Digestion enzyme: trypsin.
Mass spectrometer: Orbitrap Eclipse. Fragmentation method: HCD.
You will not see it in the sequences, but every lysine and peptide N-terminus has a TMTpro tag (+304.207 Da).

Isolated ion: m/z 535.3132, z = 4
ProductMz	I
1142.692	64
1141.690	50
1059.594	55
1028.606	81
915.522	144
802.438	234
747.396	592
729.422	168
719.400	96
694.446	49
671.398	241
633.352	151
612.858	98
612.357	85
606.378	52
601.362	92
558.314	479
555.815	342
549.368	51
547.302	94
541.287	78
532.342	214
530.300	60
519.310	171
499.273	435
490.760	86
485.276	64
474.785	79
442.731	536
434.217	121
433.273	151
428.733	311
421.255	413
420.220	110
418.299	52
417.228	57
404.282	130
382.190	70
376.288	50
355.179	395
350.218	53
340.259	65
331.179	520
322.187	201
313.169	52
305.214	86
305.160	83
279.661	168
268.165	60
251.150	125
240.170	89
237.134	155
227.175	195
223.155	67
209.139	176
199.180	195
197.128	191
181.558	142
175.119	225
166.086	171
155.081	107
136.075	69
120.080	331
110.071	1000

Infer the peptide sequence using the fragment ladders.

The precursor ion (m/z 535.3132, charge 4+) has a neutral mass of 2137.224 Da.

Stepping through the y ions from the C-terminus, beginning from water plus a proton (19.018):
y1 175.119: +156.101 = R
y2 322.187: +147.068 = F
y3 421.255: +99.068 = V
y4 558.314: +137.059 = H
y5 671.398: +113.084 = L/I
y6 802.438: +131.040 = M
y7 915.522: +113.084 = L/I
y8 1028.606: +113.084 = L/I
y9 1141.690: +113.084 = L/I
Going from the last y ion to the whole peptide (MH+): 996.54 = residues not identified by this step

From the N-terminus, the b series, with one proton (1.007) as its origin:
b1 404.282: +403.275 = V with the terminal +304.21
b2 519.310: +115.028 = D
b3 633.352: +114.042 = N
b4 747.396: +114.044 = N

Given the precursor mass, the b ion at 747.396 and the y ion at 1141.690 break bonds that are 250.15 apart: a gap (could be H + L/I, in either order)

Partial sequence: VDNN[gap 250.15]LLLMLHVFR. L stands for leucine or isoleucine, which have the same mass.

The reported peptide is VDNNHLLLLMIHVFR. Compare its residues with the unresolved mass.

The gap of 250.15 is HL, calculated 250.143.
Total: 2137.215 Da calculated, 2137.224 Da from the precursor.

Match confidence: confident
Assigned peaks: 110.071 (imm H); 120.080 (imm F); 175.119 (y1); 199.180 (internal LL-CO); 209.139 (internal HV-CO); 223.155 (internal HL-CO); 227.175 (internal LL); 237.134 (internal HV); 251.150 (internal HL); 279.661 (y4++); 305.160 (y2-NH3); 305.214 (whole tag); 322.187 (y2); 340.259 (internal LLL); 350.218 (internal IHV); 376.288 (a1); 382.190 (internal MIH); 404.282 (b1); 421.255 (y3); 434.217 (b5-NH3++); 442.731 (b5++); 490.760 (b6-NH3++); 499.273 (b6++); 519.310 (b2); 541.287 (y4-NH3); 547.302 (b7-NH3++); 555.815 (b7++); 558.314 (y4); 612.357 (b8++); 612.858 (b8++ 13C); 633.352 (b3); 671.398 (y5); 719.400 (a4); 747.396 (b4); 802.438 (y6); 915.522 (y7); 1028.606 (y8); 1141.690 (y9); 1142.692 (y9 13C)